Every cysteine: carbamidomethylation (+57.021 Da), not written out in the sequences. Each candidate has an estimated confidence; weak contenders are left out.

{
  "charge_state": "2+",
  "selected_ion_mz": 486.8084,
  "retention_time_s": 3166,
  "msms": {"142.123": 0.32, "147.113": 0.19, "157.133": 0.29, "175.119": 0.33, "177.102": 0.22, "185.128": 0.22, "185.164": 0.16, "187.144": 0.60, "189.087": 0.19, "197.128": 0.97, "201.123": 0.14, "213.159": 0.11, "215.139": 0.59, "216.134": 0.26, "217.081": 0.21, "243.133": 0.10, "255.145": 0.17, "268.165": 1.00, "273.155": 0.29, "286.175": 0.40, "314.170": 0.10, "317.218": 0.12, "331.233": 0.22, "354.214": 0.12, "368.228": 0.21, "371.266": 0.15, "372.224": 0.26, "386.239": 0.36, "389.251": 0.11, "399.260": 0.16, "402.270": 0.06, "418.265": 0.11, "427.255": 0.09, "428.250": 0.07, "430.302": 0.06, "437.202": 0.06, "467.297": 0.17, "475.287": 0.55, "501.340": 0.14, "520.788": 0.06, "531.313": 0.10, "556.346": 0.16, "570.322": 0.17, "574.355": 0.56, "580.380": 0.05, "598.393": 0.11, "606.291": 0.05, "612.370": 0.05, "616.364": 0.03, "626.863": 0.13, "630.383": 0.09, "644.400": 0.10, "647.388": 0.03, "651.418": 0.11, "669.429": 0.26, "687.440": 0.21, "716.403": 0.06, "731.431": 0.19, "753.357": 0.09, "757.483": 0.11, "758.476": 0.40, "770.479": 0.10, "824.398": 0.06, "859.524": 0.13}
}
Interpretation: LTALVGSKLA
Match probability: 0.99
Could also be: -
PTMs: none; Calculated mass: 971.6015 Da; Backbone bonds with an ion: 8 of 9; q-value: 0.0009; Measured neutral mass: 971.602 Da
Ions assigned:
mz,ion
185.128,y2-H2O
185.164,int(LV-CO)
187.144,a2
197.128,b2-H2O
213.159,int(LV)
215.139,b2
216.134,int(SK)
255.145,int(GSK-H2O)
268.165,b3-H2O
273.155,int(GSK)
286.175,b3
331.233,y3
371.266,a4
372.224,int(VGSK)
386.239,int(GSKL)
399.260,b4
418.265,y4
475.287,y5
556.346,y6-H2O
574.355,y6
669.429,y7-H2O
687.440,y7
758.476,y8
770.479,b8
859.524,y9

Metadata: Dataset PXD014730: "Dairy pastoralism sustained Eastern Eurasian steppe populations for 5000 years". Conditions of this sample: organism: Homo sapiens (ancient); material: dental calculus; extract: demineralized, SP3 protein extraction. Cleaved with trypsin. These spectra were measured on Q Exactive.